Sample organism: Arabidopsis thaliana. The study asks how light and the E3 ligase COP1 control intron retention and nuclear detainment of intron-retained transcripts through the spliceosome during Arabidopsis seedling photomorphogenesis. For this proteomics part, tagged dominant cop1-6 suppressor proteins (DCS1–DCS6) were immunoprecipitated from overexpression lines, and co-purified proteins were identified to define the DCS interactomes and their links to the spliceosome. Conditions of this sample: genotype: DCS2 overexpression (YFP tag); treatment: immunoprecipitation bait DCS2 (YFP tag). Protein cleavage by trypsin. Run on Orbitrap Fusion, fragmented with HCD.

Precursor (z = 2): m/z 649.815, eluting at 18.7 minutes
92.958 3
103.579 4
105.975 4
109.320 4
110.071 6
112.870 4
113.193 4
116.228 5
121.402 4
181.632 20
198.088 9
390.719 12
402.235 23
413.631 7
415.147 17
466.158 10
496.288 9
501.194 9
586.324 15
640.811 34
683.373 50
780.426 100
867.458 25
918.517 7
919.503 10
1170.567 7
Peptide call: QSDTSPPPSPASK
Match confidence: 99%
Molecular formula: C54H87N15O22
Calculated monoisotopic mass: 1297.6150 Da
Share of listed intensity explained: 75%
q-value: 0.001
Neutral mass: 1297.615 Da
Residues the ladder does not order: S2-T4, P8-S9, P10-K13
Fragment matches:
* 198.088 = b2-H2O
* 390.719 = y8^2
* 402.235 = y4
* 415.147 = b4-NH3
* 501.194 = b5-H2O
* 586.324 = y6
* 640.811 = precursor-H2O^2
* 683.373 = y7
* 780.426 = y8
* 867.458 = y9
* 1170.567 = y12